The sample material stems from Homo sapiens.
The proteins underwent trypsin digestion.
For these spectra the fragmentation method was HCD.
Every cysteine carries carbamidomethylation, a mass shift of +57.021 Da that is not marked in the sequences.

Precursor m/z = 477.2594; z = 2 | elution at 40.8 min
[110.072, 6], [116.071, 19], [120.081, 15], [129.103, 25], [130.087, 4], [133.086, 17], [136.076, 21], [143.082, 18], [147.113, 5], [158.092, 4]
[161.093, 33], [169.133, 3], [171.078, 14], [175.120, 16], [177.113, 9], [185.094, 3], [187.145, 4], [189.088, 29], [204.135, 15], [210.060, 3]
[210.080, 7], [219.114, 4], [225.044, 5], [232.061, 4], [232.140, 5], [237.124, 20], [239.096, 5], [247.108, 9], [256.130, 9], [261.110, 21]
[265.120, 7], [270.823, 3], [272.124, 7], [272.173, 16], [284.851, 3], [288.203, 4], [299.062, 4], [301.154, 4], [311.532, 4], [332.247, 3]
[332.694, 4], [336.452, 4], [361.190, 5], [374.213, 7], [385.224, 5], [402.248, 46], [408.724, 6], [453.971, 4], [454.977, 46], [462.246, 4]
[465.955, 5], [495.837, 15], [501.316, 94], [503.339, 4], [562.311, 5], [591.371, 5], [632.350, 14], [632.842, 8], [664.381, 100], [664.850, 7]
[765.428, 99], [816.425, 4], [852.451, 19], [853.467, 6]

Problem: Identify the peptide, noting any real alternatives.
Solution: TSTYVNLR
Posterior probability: 99%
Other contenders: none found

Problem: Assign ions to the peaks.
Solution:
immonium Y: 136.076
y1-NH3: 158.092
a2: 161.093
b2-H2O: 171.078
y1: 175.120
b2: 189.088
int. TY-CO: 237.124
int. TY-H2O: 247.108
int. TY: 265.120
b3-H2O: 272.124
y2: 288.203
y5²⁺: 332.694
y6-H2O²⁺: 374.213
y3-NH3: 385.224
y3: 402.248
y4: 501.316
y5: 664.381
y6: 765.428

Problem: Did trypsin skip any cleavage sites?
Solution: Zero missed sites.

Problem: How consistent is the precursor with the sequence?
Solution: Referenced to the computed m/z of 477.2562, the error is +6.8 ppm.

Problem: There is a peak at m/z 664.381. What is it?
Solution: At m/z 664.381: y5, corresponding to the last 5 residues (YVNLR), charge 1+.